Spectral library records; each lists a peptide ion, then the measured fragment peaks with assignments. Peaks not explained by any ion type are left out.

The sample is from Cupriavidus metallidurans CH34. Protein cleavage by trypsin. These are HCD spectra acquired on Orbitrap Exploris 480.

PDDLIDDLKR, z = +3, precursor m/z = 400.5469
175.119 100 y1
185.092 14 a2
200.140 33 y3-NH3++
201.124 51 DL-CO internal
208.652 37 y3++
213.087 25 b2
229.118 38 DL internal
231.062 26 DD internal
303.214 32 y2
328.114 65 b3
344.147 20 DDL internal
416.301 17 y3
441.201 33 b4
531.325 49 y4
646.353 91 y5
759.439 43 y6
Certainty: almost certain

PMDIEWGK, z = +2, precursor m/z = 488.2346
102.055 19 immonium E
129.102 13 y1-H2O
130.086 6 y1-NH3
147.113 10 y1
159.092 9 immonium W
186.124 4 y2-H2O
201.105 12 a2
204.134 10 y2
344.126 7 b3
358.161 5 DIE internal
372.202 4 y3-H2O
373.186 7 y3-NH3
390.210 100 y3
519.259 4 y4
747.368 7 y6
878.406 8 y7
Certainty: almost certain

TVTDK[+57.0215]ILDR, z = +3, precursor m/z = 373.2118
173.128 100 a2
175.119 42 y1
201.122 15 b2
290.146 8 y2
351.218 15 y5++
403.228 25 y3
408.733 9 y6++
459.253 20 y7++
516.312 31 y4
701.429 10 y5
Certainty: highly likely